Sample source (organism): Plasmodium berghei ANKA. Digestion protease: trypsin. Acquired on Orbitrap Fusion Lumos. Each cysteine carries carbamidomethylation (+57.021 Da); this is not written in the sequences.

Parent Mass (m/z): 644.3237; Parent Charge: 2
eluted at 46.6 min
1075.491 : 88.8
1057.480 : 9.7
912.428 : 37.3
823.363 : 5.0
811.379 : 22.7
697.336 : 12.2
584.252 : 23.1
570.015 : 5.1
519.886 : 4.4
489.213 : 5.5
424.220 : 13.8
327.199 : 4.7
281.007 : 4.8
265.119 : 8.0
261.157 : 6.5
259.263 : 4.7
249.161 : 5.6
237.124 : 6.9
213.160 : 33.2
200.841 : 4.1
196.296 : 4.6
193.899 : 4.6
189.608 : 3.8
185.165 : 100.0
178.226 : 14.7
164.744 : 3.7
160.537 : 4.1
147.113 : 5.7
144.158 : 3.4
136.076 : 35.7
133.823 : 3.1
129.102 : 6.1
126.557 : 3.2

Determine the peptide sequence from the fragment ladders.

With a charge of 2+, the precursor at m/z 644.3237 amounts to 1286.633 Da as a neutral molecule.

The y series is read from the C-terminus and starts from water plus a proton (19.018):
y1 147.113: +128.095 = K
y2 261.157: +114.044 = N
y3 424.220: +163.063 = Y
y4 584.252: +160.032 = C(+57.02)
y5 697.336: +113.084 = L/I
y6 811.379: +114.043 = N
y7 912.428: +101.049 = T
y8 1075.491: +163.063 = Y
Between the last y ion and the whole peptide (MH+): 212.15 = a mass that would fit L/I + V

Putting the steps together: <gap 212.15>YTNLCYNK. This is not a full sequence. L is written for L/I.

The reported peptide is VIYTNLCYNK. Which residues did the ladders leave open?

- VI: calculated 212.152, observed 212.15
The peptide's calculated mass is 1286.633 Da.

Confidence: high, 99%
Annotation:
- 147.113: y1
- 261.157: y2
- 424.220: y3
- 584.252: y4
- 697.336: y5
- 811.379: y6
- 912.428: y7
- 1075.491: y8
- 213.160: b2
- 129.102: y1-H2O
- 1057.480: y8-H2O
- 185.165: a2
- 237.124: internal-YT-CO
- 265.119: internal-YT
- 489.213: internal-TNLC
- 136.076: Y immonium